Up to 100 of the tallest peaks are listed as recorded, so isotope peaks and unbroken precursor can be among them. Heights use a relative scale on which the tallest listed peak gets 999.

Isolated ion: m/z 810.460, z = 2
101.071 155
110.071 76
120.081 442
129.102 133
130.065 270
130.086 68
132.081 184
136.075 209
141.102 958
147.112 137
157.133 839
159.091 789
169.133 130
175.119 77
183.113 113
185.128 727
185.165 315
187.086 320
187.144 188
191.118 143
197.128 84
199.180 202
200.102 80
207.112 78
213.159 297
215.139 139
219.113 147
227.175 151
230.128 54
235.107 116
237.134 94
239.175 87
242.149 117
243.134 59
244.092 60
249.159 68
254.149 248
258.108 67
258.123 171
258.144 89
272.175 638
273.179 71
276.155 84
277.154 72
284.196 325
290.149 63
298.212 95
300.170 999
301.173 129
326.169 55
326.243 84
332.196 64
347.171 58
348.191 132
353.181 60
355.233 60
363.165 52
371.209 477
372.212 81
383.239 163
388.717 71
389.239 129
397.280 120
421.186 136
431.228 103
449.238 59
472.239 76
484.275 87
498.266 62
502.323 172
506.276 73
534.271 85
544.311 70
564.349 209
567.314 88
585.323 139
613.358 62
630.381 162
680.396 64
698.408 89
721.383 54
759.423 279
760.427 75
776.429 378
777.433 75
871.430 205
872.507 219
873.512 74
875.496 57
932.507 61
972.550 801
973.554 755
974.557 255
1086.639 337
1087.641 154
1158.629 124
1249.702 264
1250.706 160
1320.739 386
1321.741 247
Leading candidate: LWAYLTIEQLLEK
Estimated confidence: 99%
Intensity explained: 38%; Bond coverage: 10 of 12; Source protein: Inter-alpha-trypsin inhibitor heavy chain H3 (ITIH3, Q06033); Order not fixed by the main ion series: L1-W2, L5-T6
Explained peaks: immonium Q (101.071), y1-H2O (129.102), y1-NH3 (130.086), immonium Y (136.075), y1 (147.112), immonium W (159.091), y2-H2O (258.144), a2 (272.175), a2 isotope (273.179), y2 (276.155), b2 (300.170), b2 isotope (301.173), AYL internal (348.191), QLL internal (355.233), b3 (371.209), b3 isotope (372.212), y3 (389.239), WAY internal (421.186), AYLT internal (449.238), TIEQ internal (472.239), IEQL internal (484.275), y4 (502.323), a4 (506.276), b4 (534.271), y5-NH3 (613.358), y5 (630.381), y6 (759.423), y6 isotope (760.427), y7 (872.507), y7 isotope (873.512), y9 (1086.639), y9 isotope (1087.641), y10 (1249.702), y10 isotope (1250.706), y11 (1320.739), y11 isotope (1321.741)

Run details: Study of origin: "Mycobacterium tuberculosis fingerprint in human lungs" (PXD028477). Species in the dataset: Homo sapiens and Mycobacterium tuberculosis H37Rv. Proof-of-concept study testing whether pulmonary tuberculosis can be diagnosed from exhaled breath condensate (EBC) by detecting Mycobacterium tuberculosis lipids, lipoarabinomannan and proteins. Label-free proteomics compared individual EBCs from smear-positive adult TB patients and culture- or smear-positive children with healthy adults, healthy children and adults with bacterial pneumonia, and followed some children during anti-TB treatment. Conditions of this sample: material: exhaled breath condensate; extract: total protein, trypsin digest. Proteins were digested with trypsin. Instrument = Q Exactive HF-X.